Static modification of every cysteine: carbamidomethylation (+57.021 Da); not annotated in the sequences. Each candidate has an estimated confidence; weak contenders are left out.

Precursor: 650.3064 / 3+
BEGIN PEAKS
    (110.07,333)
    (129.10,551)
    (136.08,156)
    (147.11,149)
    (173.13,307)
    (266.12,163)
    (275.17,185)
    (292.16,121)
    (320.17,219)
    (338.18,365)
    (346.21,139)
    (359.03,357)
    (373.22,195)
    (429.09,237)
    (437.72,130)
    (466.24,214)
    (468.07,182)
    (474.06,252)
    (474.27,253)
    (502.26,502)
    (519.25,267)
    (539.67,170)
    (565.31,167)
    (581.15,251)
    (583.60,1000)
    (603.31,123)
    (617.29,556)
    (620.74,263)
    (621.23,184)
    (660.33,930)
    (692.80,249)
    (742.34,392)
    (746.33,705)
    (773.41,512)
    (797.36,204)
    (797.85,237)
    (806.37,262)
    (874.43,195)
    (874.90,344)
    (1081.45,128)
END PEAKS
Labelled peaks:
373.22 y3+ +TPR
502.26 y4+ +E
617.29 y5+ +N[+0.9840]
746.33 y6+ +E
874.43 y7+ +K
437.72 y7++
519.25 y8++ +Y
692.80 y11++ +MSE
742.34 y12++ +V
806.37 y13++ +Q
874.90 y14++ +H
583.60 y14+++
338.18 b3+ +SIH
466.24 b4+ +Q
565.31 b5+ +V
797.36 y13-H2O++
797.85 y13-NH3++
320.17 b3-H2O+
173.13 a2+
266.12 internal HQ
292.16 internal YK
110.07 H immonium
136.08 Y immonium
Possible peptides:
* SIHQVMSEYKEN[+0.9840]ETPR - 0.99
Mods: deamidation on N12 | Error: -1.2 ppm | Species: Homo sapiens | Measured neutral mass: 1947.897 Da | Order not shown by the fragments: S1-I2, M6-E8, T14-R16

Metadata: The sample was sourced from Homo sapiens. Fragmented by HCD.